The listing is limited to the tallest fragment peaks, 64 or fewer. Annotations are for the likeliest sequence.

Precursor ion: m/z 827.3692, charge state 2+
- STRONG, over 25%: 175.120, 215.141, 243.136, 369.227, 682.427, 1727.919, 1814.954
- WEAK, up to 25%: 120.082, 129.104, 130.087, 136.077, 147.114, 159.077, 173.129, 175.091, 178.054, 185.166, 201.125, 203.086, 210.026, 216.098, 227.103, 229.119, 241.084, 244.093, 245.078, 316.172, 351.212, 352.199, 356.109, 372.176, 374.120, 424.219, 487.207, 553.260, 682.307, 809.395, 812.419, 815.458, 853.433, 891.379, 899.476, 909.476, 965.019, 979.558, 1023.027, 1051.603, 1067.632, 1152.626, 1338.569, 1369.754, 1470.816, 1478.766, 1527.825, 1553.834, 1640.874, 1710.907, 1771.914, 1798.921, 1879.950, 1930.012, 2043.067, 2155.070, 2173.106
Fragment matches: 147.114 [y(1) +K] | 424.219 [y(3) +NY] | 553.260 [y(4) +E] | 682.307 [y(5) +E] | 1338.569 [y(11)] | 203.086 [b(2) +MA] | 316.172 [b(3) +I] | 129.104 [y(1)-H2O] | 130.087 [y(1)-NH3] | 891.379 [y(7)-NH3] | 175.091 [a(2)] | 136.077 [Imm-Y]
Match: MAIVESDPEEENYK
Est. probability: 0.90
Cleavages seen: 6 of 13
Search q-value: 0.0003
Protein match: Intermembrane lipid transfer protein VPS13A (VPS13A, Q96RL7)

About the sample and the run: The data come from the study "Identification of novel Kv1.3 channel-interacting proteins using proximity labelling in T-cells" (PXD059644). Taxon: Homo sapiens. Sample details: strain: Jurkat clone E6-1; material: cells; medium: RPMI-1640 with 10% FBS. Proteins were digested with trypsin. Which instrument? Q Exactive. Fragment peaks have been charge-reduced to 1+ wherever their charge could be determined.